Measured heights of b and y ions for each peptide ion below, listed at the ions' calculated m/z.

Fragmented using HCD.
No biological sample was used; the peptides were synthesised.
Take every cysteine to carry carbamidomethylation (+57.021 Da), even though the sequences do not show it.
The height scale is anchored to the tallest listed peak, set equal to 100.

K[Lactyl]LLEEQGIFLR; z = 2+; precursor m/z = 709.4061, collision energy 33
175.119	22	y1
288.203	5	y2
314.207	31	b2
427.292	21	b3
435.271	15	y3
548.355	2	y4
556.334	3	b4
605.377	19	y5
685.377	3	b5
733.436	18	y6
862.478	31	y7
991.521	52	y8
1104.605	100	y9
1217.689	21	y10

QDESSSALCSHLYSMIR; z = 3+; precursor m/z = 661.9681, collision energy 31
175.119	100	y1
210.125	5	y3^2
244.093	37	b2
288.203	14	y2
373.135	27	b3
460.245	47	y7^2
503.761	9	y8^2
506.276	64	y4
583.776	54	y9^2
640.318	63	y10^2
669.339	99	y5
675.836	8	y11^2
719.352	9	y12^2
762.869	42	y13^2
782.423	51	y6
806.385	67	y14^2
818.353	7	b8
870.906	10	y15^2
919.482	31	y7
978.383	6	b9
1006.514	41	y8
1166.545	40	y9
1279.629	18	y10
1350.666	2	y11

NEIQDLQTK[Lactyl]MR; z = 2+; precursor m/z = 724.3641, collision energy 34
175.119	26	y1
244.093	100	b2
306.159	12	y2
357.177	50	b3
485.235	3	b4
506.276	11	y3
600.262	6	b5
607.323	32	y4
735.382	37	y5
848.466	50	y6
963.493	79	y7
1091.551	93	y8
1204.635	41	y9

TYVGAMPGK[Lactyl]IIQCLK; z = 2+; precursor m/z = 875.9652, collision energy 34
147.113	34	y1
260.197	7	y2
265.118	100	b2
364.187	9	b3
420.228	6	y3
421.208	12	b4
492.245	23	b5
623.286	8	b6
1331.703	12	b12
1387.744	13	y12

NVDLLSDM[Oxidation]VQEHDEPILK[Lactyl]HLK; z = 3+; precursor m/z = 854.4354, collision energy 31
147.113	19	y1
214.119	97	b2
260.197	9	y2
329.146	100	b3
397.256	30	y3
442.230	19	b4
555.314	4	b5
597.372	7	y4
642.346	4	b6
651.364	6	y10^2
710.456	7	y5
779.915	2	y12^2
823.540	2	y6
829.449	2	y13^2
920.593	11	y7
960.480	13	y15^2
1003.996	28	y16^2
1060.538	25	y17^2
1117.080	15	y18^2
1164.662	8	y9
1174.594	43	y19^2
1301.721	6	y10
1430.764	6	y11
1558.822	5	y12

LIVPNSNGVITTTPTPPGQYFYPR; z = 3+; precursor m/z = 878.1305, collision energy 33
175.119	48	y1
227.175	73	b2
272.172	15	y2
326.244	7	b3
435.235	6	y3
514.253	17	y8^2
562.780	100	y9^2
582.303	11	y4
745.367	14	y5
930.447	10	y7
1027.500	47	y8
1105.547	22	y20^2
1124.552	72	y9
1225.600	11	y10
1322.653	91	y11
1423.700	7	y12

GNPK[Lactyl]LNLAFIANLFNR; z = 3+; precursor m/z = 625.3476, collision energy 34
172.072	15	b2
175.119	12	y1
269.124	2	b3
289.162	8	y2
348.687	2	b6^2
405.229	2	b7^2
436.230	32	y3
440.748	3	b8^2
469.241	4	b4
549.314	15	y4
582.325	5	b5
663.357	53	y5
663.364	53	b12^2
696.367	10	b6
734.394	100	y6
793.440	3	b14^2
809.452	10	b7
847.478	37	y7
880.489	14	b8
994.547	46	y8
1027.557	11	b9
1065.584	10	y9
1178.668	4	y10
1292.711	6	y11
1405.795	5	y12

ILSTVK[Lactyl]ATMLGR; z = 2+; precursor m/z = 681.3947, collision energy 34
175.119	22	y1
227.175	28	b2
232.140	8	y2
314.207	15	b3
345.224	6	y3
415.255	1	b4
424.737	4	y7^2
474.271	5	y8^2
476.265	9	y4
568.311	3	y10^2
577.313	25	y5
648.350	54	y6
848.466	83	y7
947.534	27	y8
1048.582	24	y9
1135.614	100	y10
1248.698	9	y11

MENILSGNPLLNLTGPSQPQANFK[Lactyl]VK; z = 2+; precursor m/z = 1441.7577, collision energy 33
147.113	3	y1
246.181	4	y2
261.090	15	b2
375.133	46	b3
446.297	17	y3
488.217	19	b4
593.366	14	y4
601.301	7	b5
688.333	3	b6
707.409	17	y5
778.446	18	y6
859.398	7	b8
956.451	3	b9
1003.557	100	y8
1069.535	4	b10
1182.619	3	b11
1218.648	6	y10
1296.662	3	b12
1315.700	23	y11
1372.722	36	y12
1473.770	24	y13
1586.854	10	y14
1700.897	9	y15
1813.981	5	y16

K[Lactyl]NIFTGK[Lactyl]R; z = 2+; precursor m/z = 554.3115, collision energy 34
175.119	23	y1
315.166	67	b2
375.235	2	y2
428.250	27	b3
432.257	21	y3
533.304	51	y4
680.373	100	y5
733.388	1	b6
793.457	76	y6
907.500	45	y7

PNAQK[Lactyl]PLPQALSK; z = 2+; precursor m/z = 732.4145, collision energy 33
147.113	20	y1
212.103	41	b2
234.145	22	y2
283.140	28	b3
347.229	10	y3
411.199	28	b4
411.229	5	b7^2
418.266	12	y4
611.315	27	b5
643.377	78	y6
756.461	6	y7
821.452	16	b7
853.514	100	y8
1053.630	27	y9
1117.600	4	b10
1181.689	5	y10
1252.726	12	y11